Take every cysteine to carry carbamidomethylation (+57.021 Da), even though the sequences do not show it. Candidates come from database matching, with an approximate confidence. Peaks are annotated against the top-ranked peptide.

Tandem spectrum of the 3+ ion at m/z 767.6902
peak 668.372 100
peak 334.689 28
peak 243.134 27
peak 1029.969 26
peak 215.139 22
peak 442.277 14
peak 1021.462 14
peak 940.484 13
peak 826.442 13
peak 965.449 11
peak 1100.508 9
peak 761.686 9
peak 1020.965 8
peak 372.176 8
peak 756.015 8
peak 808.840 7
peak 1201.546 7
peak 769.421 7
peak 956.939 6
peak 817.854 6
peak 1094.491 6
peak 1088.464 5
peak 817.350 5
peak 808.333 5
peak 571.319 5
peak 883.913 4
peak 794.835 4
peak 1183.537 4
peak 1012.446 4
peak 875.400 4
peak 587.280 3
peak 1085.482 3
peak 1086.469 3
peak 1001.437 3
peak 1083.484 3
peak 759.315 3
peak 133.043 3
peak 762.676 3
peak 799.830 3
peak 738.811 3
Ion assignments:
| m/z | ion |
|---|---|
| 668.372 | y6 |
| 334.689 | y6²⁺ |
| 243.134 | b2 |
| 1029.969 | y18²⁺ |
| 215.139 | a2 |
| 442.277 | y4 |
| 1021.462 | y18-NH3²⁺ |
| 940.484 | y9 |
| 826.442 | y8 |
| 965.449 | y17²⁺ |
| 1100.508 | y10 |
| 761.686 | prec-H2O³⁺ |
| 1020.965 | y18-H2O²⁺ |
| 372.176 | b3 |
| 808.840 | b14-NH3²⁺ |
| 1201.546 | b10 |
| 769.421 | y7 |
| 956.939 | y17-NH3²⁺ |
| 817.854 | b14²⁺ isotope |
| 1094.491 | y19²⁺ |
| 1088.464 | b9 |
| 817.350 | b14²⁺ |
| 571.319 | y5 |
| 883.913 | y16²⁺ |
| 1183.537 | b10-H2O |
| 875.400 | y16-NH3²⁺ |
| 1085.482 | y19-H2O²⁺ |
| 1001.437 | b8 |
| 1083.484 | y10-NH3 |
| 133.043 | imm. C(cam) |
Leading candidate: LEEYNSHQSLCNGTPEGPLR
Posterior probability: 99%
Lower-ranked matches: n/a
Mods: only the fixed ones | Formula: C96H149N29O35S | Theoretical neutral mass: 2300.0492 Da | Observed mass: 2300.049 Da | Order not fixed by the main ion series: N5-Q8, G17-R20

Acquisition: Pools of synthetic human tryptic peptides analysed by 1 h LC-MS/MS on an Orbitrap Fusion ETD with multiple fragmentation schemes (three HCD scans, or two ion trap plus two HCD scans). Sample conditions: run type: standard. Note that fragmentation was by HCD. The peptides are synthetic standards.